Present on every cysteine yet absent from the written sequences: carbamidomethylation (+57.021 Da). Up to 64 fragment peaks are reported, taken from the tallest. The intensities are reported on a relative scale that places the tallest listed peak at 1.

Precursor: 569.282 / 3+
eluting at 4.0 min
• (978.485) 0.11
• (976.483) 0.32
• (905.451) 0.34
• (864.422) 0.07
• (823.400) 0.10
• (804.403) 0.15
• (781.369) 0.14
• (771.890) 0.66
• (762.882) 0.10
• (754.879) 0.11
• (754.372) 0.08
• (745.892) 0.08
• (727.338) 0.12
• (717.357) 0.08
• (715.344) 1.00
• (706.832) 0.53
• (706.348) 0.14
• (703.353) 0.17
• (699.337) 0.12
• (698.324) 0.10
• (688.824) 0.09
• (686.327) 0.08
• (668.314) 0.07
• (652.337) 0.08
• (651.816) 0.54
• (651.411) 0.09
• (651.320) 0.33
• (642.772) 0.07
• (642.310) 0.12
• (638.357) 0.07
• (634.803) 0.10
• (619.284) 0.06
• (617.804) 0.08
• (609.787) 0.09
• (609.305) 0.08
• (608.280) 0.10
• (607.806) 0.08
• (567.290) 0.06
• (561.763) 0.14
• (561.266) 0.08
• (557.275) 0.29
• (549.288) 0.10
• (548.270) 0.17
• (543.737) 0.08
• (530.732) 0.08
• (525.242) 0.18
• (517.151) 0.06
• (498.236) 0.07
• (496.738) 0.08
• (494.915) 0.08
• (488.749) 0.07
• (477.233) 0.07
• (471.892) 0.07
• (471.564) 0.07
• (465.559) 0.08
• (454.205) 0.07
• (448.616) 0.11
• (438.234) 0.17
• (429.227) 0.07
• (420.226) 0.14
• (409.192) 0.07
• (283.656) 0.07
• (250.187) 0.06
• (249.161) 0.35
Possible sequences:
* YLQSTHATTHQQYK [99%]
Modifications: none | Share of listed intensity explained: 58% | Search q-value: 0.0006 | Observed mass: 1704.824 Da | Residues the ladder does not order: H10-Q11, Q12-K14
Identified fragments: 249.16 (a(2)), 420.23 (y(3)-H2O), 438.23 (y(3)), 454.21 (QSTH internal), 477.23 (y(12)³⁺), 488.75 (y(8)²⁺), 548.27 (y(9)-H2O²⁺), 557.28 (y(9)²⁺), 561.76 (b(10)-H2O²⁺), 607.81 (y(10)²⁺), 634.80 (b(11)²⁺), 642.31 (y(11)-H2O²⁺), 651.32 (y(11)²⁺), 686.33 (y(5)-NH3), 703.35 (y(5)), 706.35 (y(12)-H2O²⁺), 706.83 (y(12)-NH3²⁺), 715.34 (y(12)²⁺), 762.88 (y(13)-H2O²⁺), 771.89 (y(13)²⁺), 804.40 (y(6)), 905.45 (y(7)), 976.48 (y(8))

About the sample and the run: Sample source (organism): Adineta vaga. Sample conditions: material: whole animal soluble protein extract. Peptides were produced with trypsin as the protease. The data come from timsTOF Pro.